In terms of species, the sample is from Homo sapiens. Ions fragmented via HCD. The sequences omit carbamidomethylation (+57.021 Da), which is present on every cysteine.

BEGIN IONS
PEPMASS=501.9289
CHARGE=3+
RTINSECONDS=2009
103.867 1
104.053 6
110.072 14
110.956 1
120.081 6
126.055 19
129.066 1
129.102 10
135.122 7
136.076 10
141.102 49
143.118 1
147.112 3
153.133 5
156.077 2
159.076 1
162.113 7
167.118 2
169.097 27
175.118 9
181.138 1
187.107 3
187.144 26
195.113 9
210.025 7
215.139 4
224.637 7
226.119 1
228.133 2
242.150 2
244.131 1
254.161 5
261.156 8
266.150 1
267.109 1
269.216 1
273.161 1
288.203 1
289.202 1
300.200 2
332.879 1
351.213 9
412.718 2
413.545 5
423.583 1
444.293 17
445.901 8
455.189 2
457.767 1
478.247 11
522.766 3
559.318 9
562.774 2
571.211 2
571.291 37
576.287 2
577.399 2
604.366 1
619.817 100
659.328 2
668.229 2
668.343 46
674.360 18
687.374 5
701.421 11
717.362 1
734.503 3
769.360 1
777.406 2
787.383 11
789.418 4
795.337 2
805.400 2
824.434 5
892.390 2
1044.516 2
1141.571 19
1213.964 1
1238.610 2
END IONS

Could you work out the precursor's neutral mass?
1502.765 Da, where the mass equals 3 times (m/z − 1.00728).

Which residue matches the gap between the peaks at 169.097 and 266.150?
Between the peaks lies a gap of 97.053, matching proline (P), for which the residue mass is 97.053.

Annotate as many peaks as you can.
175.12 is y1 +R; 288.20 is y2 +I; 444.29 is y4 +GV; 559.32 is y5 +N(deam); 687.37 is y6 +Q; 824.43 is y7 +H; 412.72 is y7++; 1044.52 is y9 +GY; 522.77 is y9++; 1141.57 is y10 +P; 571.29 is y10++; 1238.61 is y11 +P; 619.82 is y11++; 413.55 is y11+++; 668.34 is y12++ +P; 445.90 is y12+++; 478.25 is y13+++ +P; 169.10 is b2 +AP; 266.15 is b3 +P; 562.77 is y10-NH3++; 141.10 is a2; 167.12 is internal PP-CO; 195.11 is internal PP; 110.07 is imm H; 136.08 is imm Y

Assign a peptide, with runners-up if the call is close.
APPPPGYHQN(deam)GVIR
Match confidence: 99%